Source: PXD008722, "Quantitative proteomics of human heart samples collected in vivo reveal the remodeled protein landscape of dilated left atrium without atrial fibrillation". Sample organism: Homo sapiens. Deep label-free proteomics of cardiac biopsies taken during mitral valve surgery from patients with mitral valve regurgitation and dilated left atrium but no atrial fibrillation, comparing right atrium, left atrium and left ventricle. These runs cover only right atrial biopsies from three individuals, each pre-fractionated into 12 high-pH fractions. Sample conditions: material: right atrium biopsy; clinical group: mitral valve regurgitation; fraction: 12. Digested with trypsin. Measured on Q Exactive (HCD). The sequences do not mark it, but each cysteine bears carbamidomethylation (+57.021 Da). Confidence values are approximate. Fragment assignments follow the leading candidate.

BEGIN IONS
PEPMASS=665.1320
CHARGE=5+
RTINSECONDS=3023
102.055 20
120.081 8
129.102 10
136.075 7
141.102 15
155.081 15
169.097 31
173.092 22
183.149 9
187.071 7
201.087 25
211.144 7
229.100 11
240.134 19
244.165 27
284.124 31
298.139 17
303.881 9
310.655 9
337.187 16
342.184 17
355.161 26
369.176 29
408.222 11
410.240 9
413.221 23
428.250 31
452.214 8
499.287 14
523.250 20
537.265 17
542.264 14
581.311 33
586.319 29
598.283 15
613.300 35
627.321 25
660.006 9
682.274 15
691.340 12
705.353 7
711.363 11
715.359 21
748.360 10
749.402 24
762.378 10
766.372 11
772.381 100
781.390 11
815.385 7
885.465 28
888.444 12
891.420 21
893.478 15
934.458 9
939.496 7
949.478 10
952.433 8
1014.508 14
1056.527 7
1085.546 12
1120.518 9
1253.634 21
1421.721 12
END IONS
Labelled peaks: {"244.165": "y2+ +PK", "428.250": "y4+ +PS", "499.287": "y5+ +A", "586.319": "y6+ +S", "715.359": "y7+ +E", "772.381": "y8+ +G", "885.465": "y9+ +L", "1014.508": "y10+ +E", "1085.546": "y11+ +A", "1253.634": "y13+ +PA", "627.321": "y13++", "1421.721": "y15+ +PA", "711.363": "y15++", "888.444": "y19++", "201.087": "b2+ +AE", "298.139": "b3+ +P", "542.264": "b5+ +ML", "613.300": "b6+ +A", "781.390": "b8+ +PA", "949.478": "b10+ +PA", "129.102": "y1-H2O+", "410.240": "y4-H2O+", "173.092": "a2+", "141.102": "internal-AP-CO", "155.081": "internal-PG", "169.097": "internal-AP", "187.071": "internal-GE", "229.100": "internal-PM", "240.134": "internal-APA", "284.124": "internal-PGE", "337.187": "internal-APAP", "342.184": "internal-PML", "355.161": "internal-APGE", "369.176": "internal-APAE", "408.222": "internal-PAPAA", "413.221": "internal-PMLA", "452.214": "internal-PGEAP", "523.250": "internal-PGEAPA", "537.265": "internal-PAPAEA", "581.311": "internal-PMLAPA", "102.055": "imm E"}
Candidates: {"AEPMLAPAPAPAEATGAPGEAPAPAAELGESAPSPK": 0.99}
PTMs: none | Formula: C145H229N37O50S | Monoisotopic mass: 3320.6235 Da | Share of listed intensity explained: 78% | Bonds covered: 18 of 35 | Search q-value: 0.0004 | Taxon: Homo sapiens | Observed mass: 3320.624 Da | Order taken from the database: A1-E2, M4-L5, P7-A8, P9-A10, P11-A17, P18-A21, P22-A23, P24-A25, P33-S34, P35-K36